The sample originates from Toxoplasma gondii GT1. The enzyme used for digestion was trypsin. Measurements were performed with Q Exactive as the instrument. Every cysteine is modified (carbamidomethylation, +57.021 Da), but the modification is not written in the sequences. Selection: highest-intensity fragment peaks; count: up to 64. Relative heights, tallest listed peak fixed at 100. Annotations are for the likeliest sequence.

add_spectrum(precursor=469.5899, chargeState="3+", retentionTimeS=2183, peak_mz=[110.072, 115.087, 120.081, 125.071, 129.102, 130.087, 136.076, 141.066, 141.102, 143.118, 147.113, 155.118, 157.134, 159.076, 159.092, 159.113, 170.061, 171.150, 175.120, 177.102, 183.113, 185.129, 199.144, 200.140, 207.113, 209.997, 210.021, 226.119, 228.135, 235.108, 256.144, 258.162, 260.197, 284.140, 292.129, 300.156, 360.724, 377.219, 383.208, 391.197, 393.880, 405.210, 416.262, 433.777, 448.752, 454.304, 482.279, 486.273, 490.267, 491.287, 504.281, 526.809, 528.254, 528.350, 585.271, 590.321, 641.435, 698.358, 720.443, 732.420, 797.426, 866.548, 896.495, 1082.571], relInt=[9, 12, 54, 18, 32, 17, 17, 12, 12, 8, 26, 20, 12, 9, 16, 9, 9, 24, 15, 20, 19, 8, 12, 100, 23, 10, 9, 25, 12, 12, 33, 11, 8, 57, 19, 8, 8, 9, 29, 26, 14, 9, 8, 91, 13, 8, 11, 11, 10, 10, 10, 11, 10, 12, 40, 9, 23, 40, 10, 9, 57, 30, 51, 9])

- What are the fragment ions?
  175.120 (y1); 391.197 (y3); 528.254 (y4); 585.271 (y5); 698.358 (y6); 797.426 (y7); 896.495 (y8); 448.752 (y8++); 1082.571 (y9); 590.321 (y10++); 393.880 (y10+++); 228.135 (b2); 284.140 (y5-H2O++); 200.140 (a2); 383.208 (internal PWV); 482.279 (internal PWVV); 110.072 (imm(H)); 159.092 (imm(W))

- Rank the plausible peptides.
  - NIPWVVLGHSER (near certain, 99%)